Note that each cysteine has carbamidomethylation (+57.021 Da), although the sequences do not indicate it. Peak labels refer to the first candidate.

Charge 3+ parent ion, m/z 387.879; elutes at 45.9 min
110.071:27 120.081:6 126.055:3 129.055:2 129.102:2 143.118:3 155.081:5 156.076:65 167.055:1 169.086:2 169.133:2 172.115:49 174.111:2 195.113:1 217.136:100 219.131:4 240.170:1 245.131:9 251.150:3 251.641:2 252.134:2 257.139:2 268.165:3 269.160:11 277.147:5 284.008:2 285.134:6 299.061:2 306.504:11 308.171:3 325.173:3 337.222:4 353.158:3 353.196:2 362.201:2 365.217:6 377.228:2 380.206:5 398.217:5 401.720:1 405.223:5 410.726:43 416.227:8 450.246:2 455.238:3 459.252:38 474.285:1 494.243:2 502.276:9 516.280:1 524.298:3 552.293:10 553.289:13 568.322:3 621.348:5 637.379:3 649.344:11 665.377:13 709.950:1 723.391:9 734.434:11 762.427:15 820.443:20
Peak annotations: [(156.076, "y1"), (269.160, "y2"), (416.227, "y3"), (553.289, "y4"), (277.147, "y4^2"), (723.391, "y6"), (362.201, "y6^2"), (820.443, "y7"), (410.726, "y7^2"), (459.252, "y8^2"), (306.504, "y8^3"), (245.131, "b2"), (251.150, "y2-H2O"), (398.217, "y3-H2O"), (217.136, "a2"), (155.081, "internal PG"), (195.113, "internal PP"), (252.134, "internal PPG"), (257.139, "internal HF-CO"), (268.165, "internal PGI"), (285.134, "internal HF"), (308.171, "internal GIH"), (365.217, "internal IPPG"), (405.223, "internal PGIH"), (455.238, "internal GIHF"), (502.276, "internal PPGIH"), (552.293, "internal PGIHF"), (649.344, "internal PPGIHF"), (665.377, "internal PGIHFL"), (110.071, "immonium H"), (120.081, "immonium F")]
Best candidate: MIPPGIHFLH
Est. probability: 99%
Modifications: none; Chemical formula: C56H84N14O11S; Taxon: Homo sapiens; Precursor neutral mass: 1160.615 Da

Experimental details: Sampled organism(s): Homo sapiens. Fragmented by HCD.